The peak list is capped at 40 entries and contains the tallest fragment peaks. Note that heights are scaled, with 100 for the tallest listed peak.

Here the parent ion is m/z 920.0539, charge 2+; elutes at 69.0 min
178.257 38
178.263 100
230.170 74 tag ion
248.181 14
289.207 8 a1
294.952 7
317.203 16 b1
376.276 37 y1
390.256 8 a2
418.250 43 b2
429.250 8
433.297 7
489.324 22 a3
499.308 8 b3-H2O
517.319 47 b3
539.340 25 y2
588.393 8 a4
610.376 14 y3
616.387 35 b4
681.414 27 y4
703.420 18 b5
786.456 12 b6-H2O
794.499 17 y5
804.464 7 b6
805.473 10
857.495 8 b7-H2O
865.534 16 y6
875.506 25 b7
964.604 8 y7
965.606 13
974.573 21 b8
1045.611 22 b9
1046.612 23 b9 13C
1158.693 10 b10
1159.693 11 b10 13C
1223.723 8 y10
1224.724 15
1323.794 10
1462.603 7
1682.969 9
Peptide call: (tmt)-STVVSTAVALAAYK(tmt)
Reliability: 0.99
PTMs: a TMT 6/10/11-plex tag on the N-terminus and a TMT 6/10/11-plex tag on K14
Monoisotopic mass: 1838.0919 Da
Error: +0.7 ppm
Backbone bonds with an ion: 13 of 13
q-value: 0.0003

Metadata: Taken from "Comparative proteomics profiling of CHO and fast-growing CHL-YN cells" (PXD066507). The analysed material came from Cricetulus griseus. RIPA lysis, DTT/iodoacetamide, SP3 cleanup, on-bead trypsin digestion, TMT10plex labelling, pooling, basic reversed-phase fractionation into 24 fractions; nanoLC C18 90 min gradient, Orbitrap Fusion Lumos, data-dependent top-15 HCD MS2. Recorded for this sample: tmt channels: CHO-K1-IgG cells, CHL-YN-IgG cells, lung tissue (triplicates); fraction: 23. Protease used: trypsin. Acquired on Orbitrap Fusion Lumos with HCD.